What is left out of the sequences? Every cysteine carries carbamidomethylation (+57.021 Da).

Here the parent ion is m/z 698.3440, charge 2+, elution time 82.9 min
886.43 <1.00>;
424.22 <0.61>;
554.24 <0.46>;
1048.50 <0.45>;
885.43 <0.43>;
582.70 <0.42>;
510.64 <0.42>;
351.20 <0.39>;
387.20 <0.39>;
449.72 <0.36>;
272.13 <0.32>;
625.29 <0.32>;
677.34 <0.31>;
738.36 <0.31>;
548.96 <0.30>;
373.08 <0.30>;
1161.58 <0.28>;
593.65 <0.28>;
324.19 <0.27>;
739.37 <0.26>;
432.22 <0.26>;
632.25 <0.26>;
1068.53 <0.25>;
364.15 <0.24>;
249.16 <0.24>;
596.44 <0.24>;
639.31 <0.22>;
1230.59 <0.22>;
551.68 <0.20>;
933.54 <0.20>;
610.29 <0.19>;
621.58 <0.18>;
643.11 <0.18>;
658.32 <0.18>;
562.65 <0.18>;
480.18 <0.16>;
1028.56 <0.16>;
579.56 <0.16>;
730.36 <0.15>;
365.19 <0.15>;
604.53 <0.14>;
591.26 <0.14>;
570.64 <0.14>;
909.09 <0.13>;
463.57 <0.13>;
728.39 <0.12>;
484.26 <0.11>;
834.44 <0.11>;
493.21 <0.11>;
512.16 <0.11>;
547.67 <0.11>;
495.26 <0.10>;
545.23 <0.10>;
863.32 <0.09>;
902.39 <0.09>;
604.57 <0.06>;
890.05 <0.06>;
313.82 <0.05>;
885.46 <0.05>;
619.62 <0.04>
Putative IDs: {"FSLYFLAYEDK": "99%"}
PTMs: none
Backbone bonds with an ion: 6 of 10
Ions assigned:
554.24	y(4)
1048.50	y(8)
885.43	y(7)
625.29	y(5)
738.36	y(6)
1161.58	y(9)
1230.59	y(10)-H2O
658.32	b(5)

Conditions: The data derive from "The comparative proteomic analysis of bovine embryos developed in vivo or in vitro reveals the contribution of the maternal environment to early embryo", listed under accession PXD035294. organism=Bos taurus. Experimental condition: material: pool of 4 embryos; time: 8-12 cell stage. Proteins were proteolysed with trypsin. Measurements were performed with timsTOF as the instrument.